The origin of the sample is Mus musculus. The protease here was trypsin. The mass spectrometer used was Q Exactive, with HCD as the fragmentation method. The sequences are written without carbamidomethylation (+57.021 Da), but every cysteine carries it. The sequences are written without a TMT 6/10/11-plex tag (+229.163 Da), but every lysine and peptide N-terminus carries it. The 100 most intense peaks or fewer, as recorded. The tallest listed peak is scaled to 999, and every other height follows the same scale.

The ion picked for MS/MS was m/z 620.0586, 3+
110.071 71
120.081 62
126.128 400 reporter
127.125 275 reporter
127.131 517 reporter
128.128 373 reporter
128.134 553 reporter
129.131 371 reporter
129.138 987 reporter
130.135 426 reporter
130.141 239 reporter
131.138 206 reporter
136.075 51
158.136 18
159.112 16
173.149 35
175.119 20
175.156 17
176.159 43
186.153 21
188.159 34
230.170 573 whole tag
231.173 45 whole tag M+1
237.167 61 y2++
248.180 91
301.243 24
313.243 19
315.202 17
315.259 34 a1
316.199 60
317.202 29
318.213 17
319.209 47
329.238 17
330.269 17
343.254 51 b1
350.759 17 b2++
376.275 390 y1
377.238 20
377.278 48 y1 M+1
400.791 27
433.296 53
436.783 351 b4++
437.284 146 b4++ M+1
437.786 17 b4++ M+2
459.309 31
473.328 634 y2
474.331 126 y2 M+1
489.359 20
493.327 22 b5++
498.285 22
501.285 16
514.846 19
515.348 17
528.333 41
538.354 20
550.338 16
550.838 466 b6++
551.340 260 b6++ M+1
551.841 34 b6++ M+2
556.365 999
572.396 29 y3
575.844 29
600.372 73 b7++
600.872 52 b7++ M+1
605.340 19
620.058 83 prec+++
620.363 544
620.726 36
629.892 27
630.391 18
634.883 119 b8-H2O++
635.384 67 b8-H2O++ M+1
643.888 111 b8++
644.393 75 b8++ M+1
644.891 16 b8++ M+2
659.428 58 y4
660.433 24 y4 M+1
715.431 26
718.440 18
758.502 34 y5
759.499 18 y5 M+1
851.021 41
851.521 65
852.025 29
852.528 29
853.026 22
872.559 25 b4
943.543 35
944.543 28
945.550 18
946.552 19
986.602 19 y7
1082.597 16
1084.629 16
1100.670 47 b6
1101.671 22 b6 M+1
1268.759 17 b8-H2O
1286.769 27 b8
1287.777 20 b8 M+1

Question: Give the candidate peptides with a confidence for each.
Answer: IKGDIDVSVPK - near certain

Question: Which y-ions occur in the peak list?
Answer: y1, y2, y3, y4, y5 and y7.

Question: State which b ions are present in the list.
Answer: b1, b2, b4, b5, b6, b7 and b8.

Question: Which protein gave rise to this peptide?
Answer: AHNAK nucleoprotein (Ahnak, E9Q616), residues 2310 to 2320.